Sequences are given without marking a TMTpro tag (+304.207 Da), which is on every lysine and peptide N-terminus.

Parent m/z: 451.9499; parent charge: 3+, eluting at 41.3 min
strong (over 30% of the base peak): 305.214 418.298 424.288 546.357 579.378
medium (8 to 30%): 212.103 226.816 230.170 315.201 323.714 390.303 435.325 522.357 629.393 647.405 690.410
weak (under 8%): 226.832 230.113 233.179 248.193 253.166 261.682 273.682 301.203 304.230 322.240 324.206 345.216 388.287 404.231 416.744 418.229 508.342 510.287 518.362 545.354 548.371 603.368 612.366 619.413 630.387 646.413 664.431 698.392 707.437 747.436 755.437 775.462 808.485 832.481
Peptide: IQTQGAK
Probability correct: 0.99
Modified residues: only the fixed ones | Molecular formula: C47[13C]14H106N12[15N]4O17 | Theoretical neutral mass: 1352.8273 Da | Mass error: +0.4 ppm | Bond coverage: 5 of 6 | Source protein: LysR family transcriptional regulator (B9G79_13235, A0A1Z3NAF6) | Species: Bdellovibrio bacteriovorus | Neutral mass: 1352.828 Da | Order not fixed by the main ion series: A6-K7
Fragment matches: 212.103 [int(QT-H2O)], 230.113 [int(QT)], 253.166 [y2-NH3²⁺], 261.682 [y2²⁺], 305.214 [cleaved tag], 390.303 [a1], 418.298 [b1], 518.362 [a2], 522.357 [y2], 546.357 [b2], 579.378 [y3], 619.413 [a3], 629.393 [b3-H2O], 647.405 [b3], 690.410 [y4-NH3], 707.437 [y4], 775.462 [b4], 808.485 [y5], 832.481 [b5]

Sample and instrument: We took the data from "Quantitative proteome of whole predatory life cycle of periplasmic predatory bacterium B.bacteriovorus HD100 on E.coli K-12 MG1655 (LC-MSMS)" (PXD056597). The sample was obtained from Bdellovibrio bacteriovorus HD100. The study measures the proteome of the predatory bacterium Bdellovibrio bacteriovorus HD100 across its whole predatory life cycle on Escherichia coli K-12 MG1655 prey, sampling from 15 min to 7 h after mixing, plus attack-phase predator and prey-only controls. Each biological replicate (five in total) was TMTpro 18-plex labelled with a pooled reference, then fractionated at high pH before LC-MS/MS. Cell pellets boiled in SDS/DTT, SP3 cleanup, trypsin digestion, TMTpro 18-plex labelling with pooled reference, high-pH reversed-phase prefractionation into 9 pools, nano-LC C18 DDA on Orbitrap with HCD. Sample conditions: strain: HD100 and K-12 MG1655; material: cell pellet; genotype: wild type; medium: Ca/HEPES buffer. enzyme=trypsin. The instrument in this experiment was Orbitrap Fusion Lumos.